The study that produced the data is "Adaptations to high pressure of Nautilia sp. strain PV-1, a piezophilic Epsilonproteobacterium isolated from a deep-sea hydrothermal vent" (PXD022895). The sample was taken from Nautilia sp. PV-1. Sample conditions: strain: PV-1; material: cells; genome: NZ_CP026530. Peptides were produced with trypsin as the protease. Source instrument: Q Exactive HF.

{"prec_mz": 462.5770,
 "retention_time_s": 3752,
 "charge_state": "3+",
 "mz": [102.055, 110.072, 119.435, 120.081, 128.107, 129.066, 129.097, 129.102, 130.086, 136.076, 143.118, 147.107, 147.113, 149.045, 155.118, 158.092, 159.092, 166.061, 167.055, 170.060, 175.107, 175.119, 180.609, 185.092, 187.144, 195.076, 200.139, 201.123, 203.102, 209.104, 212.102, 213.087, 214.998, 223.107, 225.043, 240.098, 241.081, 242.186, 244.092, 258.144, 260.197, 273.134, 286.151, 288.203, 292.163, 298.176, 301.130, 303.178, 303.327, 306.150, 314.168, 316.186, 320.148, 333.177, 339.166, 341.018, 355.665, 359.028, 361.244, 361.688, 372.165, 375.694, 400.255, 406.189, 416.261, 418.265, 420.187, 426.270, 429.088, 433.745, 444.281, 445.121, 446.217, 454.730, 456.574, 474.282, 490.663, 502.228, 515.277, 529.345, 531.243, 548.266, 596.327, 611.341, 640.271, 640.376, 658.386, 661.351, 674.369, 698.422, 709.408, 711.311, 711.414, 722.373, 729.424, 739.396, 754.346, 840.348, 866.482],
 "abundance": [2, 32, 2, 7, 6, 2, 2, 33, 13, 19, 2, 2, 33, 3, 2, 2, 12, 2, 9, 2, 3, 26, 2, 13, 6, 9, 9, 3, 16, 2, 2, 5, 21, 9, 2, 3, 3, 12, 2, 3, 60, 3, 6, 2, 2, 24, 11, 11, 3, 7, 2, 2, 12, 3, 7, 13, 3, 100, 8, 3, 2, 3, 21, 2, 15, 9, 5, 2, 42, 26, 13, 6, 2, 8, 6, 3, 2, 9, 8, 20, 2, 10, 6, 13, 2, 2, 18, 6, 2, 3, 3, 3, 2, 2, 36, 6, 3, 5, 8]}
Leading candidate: QEVYHAELLQR, 0.99
Elemental formula: C61H96N18O19
Monoisotopic mass: 1384.7099 Da
Precursor mass error: -0.5 ppm
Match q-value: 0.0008
Observed mass: 1384.709 Da
Order not fixed by the main ion series: Q1-V3
Peak labels:
102.055: Imm-E
110.072: Imm-H
136.076: Imm-Y
158.092: y1-17
175.119: y1
240.098: b2-18
241.081: b2-17
286.151: y2-17
303.178: y2
314.168: int(AEL)
320.148: b5-18^2+
339.166: b3-18
355.665: b6-18^2+
372.165: int(YHA)
416.261: y3
420.187: b7-18^2+
433.745: y7^2+
456.574: prec-18^3+
502.228: b4-18
515.277: y8^2+
529.345: y4
640.271: b5-17
640.376: y5-18
658.386: y5
711.311: b6-17
711.414: y6-18
729.424: y6
840.348: b7-17
866.482: y7